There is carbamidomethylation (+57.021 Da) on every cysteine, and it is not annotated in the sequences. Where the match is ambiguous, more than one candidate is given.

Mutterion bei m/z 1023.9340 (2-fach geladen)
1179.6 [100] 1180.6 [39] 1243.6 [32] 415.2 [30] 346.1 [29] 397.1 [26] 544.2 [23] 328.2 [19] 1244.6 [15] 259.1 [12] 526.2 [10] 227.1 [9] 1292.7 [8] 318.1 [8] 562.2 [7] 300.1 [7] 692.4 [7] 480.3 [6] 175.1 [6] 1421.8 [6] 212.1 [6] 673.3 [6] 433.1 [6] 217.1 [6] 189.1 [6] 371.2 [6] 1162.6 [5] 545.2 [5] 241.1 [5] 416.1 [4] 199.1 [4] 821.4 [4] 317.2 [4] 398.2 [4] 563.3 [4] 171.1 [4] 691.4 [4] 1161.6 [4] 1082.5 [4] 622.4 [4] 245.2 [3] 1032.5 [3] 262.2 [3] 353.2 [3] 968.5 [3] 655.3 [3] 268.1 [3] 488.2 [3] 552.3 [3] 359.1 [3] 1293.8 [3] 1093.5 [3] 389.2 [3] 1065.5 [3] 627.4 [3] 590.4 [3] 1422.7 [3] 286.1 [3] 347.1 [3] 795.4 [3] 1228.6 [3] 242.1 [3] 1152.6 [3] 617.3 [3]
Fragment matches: 175.1 is y1; 217.1 is a2; 227.1 is b2-H2O; 262.2 is y2; 318.1 is a3; 328.2 is b3-H2O; 346.1 is b3; 415.2 is b4-H2O; 433.1 is b4; 480.3 is y4; 544.2 is b5-H2O; 562.2 is b5; 622.4 is y10 2+; 627.4 is y5; 673.3 is b6-H2O; 691.4 is b6; 1032.5 is y8; 1162.6 is b10; 1243.6 is y10; 1244.6 is y10 13C
Peptide: [Acetyl]-SDTSEEIPNFEEM[Oxidation]FASR (0.99)
PTMs: acetylation on the N-terminus and oxidation on M13 | Calculated monoisotopic mass: 2045.8524 Da | Matched intensity: 40% | Backbone bonds with an ion: 11 of 16 | From protein: RNA guanine-N7 methyltransferase activating subunit (Ramac, Q9CQY2) | Residues: 2-18 | Organism: Mus musculus

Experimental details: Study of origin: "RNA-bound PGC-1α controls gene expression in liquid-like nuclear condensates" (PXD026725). Sample from Mus musculus. The protein sample was treated with trypsin for digestion. Fragment m/z values are accurate only to about 0.5.